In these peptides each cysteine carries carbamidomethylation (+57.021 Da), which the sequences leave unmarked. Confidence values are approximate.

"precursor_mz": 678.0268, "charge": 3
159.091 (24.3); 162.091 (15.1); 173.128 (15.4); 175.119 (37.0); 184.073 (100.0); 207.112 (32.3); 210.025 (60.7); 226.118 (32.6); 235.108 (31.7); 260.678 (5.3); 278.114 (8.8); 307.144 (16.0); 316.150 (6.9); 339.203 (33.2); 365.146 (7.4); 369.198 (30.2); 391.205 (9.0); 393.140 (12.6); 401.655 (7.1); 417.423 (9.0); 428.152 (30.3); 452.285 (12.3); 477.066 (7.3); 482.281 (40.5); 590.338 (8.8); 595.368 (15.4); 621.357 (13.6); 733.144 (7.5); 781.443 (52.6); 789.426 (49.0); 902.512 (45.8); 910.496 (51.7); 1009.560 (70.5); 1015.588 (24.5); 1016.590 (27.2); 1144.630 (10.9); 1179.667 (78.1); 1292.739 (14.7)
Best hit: FSLDGGYIGIVEWILGHR
Probability: 99%
PTMs: none
Share of listed intensity explained: 49%
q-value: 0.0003
From protein: Acid ceramidase (LOC106602555, A0A1S3REZ4)
Protein's organism: Salmo salar
Measured neutral mass: 2031.059 Da
Fragment assignments: {"y10": 1179.667, "y8": 1009.560, "y6": 781.443, "y7": 910.496, "y4": 482.281, "y1": 175.119, "a2": 207.112, "b2": 235.108, "y3": 369.198, "immonium W": 159.091, "y5": 595.368, "y11": 1292.739, "internal DGGY": 393.140, "y10^2": 590.338, "internal GGY": 278.114, "internal SLD": 316.150}

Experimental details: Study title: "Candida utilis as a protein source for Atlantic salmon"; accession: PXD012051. The sample was sourced from Salmo salar. Conditions of this sample: material: blood plasma. Digestion enzyme: trypsin. Instrument of acquisition: Q Exactive.